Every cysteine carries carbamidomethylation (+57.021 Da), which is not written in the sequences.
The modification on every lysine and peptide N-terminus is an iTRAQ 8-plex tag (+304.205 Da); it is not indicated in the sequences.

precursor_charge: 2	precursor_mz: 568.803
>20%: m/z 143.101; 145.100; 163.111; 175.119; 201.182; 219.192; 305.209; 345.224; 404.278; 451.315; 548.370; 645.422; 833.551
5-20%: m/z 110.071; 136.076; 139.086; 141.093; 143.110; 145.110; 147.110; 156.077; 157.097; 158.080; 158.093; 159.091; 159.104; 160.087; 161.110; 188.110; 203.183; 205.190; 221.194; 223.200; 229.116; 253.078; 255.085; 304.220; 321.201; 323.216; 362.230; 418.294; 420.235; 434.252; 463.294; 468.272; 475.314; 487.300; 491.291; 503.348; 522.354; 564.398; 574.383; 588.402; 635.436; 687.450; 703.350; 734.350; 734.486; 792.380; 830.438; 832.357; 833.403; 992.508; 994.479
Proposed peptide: unidentified
Precursor neutral mass: 1135.591 Da

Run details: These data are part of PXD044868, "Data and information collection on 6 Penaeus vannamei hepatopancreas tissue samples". Derived from Penaeus vannamei. Enzymatic digestion was performed using trypsin. Source instrument: Q Exactive HF.